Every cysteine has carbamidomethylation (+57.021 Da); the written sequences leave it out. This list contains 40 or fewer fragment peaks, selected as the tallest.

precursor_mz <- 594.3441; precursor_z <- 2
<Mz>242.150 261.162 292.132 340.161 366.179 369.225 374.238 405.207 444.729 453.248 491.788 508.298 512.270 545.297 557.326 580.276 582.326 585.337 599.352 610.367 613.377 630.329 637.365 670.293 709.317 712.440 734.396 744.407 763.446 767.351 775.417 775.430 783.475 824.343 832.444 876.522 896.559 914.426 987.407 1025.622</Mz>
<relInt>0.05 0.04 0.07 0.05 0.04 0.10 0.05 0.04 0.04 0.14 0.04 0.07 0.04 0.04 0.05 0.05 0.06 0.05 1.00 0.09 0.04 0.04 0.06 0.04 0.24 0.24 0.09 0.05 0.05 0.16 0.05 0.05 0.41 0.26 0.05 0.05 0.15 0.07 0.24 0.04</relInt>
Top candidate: YGAIAIPQNLK (almost certain, 99%)
Molecular formula: C55H90N14O15
Theoretical neutral mass: 1186.6710 Da
Error: +2.2 ppm
Bond coverage: 5 of 10
Fragment assignments: 374.238 = y(3)+; 599.352 = y(5)+; 712.440 = y(6)+; 783.475 = y(7)+; 896.559 = y(8)+; 292.132 = b(3)+; 405.207 = b(4)+; 582.326 = y(5)-NH3+; 585.337 = prec-H2O++; 242.150 = GAI internal; 340.161 = PQN internal; 453.248 = IPQN internal

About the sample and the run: The sample was sourced from Adineta vaga. Sample conditions: material: whole animal soluble protein extract. Protease: trypsin. The instrument used was timsTOF Pro.